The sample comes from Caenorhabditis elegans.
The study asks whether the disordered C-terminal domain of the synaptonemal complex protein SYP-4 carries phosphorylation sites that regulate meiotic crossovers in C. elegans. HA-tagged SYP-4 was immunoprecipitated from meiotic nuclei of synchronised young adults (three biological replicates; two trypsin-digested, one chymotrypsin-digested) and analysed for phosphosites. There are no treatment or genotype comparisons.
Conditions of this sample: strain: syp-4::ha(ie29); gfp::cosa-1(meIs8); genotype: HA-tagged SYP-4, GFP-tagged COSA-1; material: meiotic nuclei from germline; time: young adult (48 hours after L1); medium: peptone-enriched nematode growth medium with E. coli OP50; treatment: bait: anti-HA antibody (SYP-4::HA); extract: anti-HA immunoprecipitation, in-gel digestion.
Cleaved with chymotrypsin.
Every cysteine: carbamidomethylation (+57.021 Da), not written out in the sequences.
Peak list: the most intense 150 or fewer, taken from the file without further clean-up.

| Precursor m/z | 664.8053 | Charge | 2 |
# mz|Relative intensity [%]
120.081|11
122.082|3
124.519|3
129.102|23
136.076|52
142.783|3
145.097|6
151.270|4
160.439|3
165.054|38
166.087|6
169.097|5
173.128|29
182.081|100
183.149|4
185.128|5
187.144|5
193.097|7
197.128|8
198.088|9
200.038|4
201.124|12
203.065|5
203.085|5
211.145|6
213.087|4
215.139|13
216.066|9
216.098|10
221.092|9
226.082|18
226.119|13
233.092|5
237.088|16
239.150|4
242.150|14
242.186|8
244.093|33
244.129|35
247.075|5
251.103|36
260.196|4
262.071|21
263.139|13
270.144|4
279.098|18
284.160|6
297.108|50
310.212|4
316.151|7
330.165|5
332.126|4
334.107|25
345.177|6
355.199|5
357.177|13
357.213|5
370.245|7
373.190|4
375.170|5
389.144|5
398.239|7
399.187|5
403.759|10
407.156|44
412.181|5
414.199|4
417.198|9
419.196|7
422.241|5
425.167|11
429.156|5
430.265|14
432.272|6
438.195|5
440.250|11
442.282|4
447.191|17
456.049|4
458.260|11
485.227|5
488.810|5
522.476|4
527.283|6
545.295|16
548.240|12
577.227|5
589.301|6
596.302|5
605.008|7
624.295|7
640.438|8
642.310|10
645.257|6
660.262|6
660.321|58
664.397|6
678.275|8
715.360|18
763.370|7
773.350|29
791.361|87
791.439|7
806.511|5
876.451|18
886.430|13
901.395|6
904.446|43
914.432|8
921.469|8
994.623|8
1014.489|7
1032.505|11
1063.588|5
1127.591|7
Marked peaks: 136.076 [imm(Y)], 173.128 [internal IS-CO], 182.081 [y1], 187.144 [internal TI-CO], 197.128 [internal TI-H2O], 201.124 [internal IS], 203.065 [internal SD], 215.139 [internal TI], 216.098 [internal QD-CO], 226.119 [b2-H2O], 242.150 [internal IQ], 244.093 [internal QD], 244.129 [b2], 247.075 [internal DM], 279.098 [y2-H2O], 297.108 [y2], 316.151 [internal ISD], 330.165 [internal DTI], 334.107 [internal SDM], 345.177 [b3], 357.177 [internal IQD], 373.190 [internal MIQ], 407.156 [y3-H2O], 417.198 [internal DTIS], 425.167 [y3], 430.265 [a4], 440.250 [b4-H2O], 447.191 [internal ISDM], 458.260 [b4], 527.283 [b5-H2O], 545.295 [b5], 642.310 [b6-H2O], 660.321 [b6], 763.370 [a7], 773.350 [b7-H2O], 791.361 [b7], 876.451 [a8], 886.430 [b8-H2O], 904.446 [b8], 1014.489 [b9-H2O], 1032.505 [b9]
Candidates, best first:
1) KDTISDMIQDY - high
Calculated mass: 1327.5966 Da | Precursor error: -0.4 ppm | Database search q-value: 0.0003 | Protein match: DNA replication licensing factor MCM7 (mcm-7, O16297) | Position in protein: 87-97 | Stretches of unproven order: K1-D2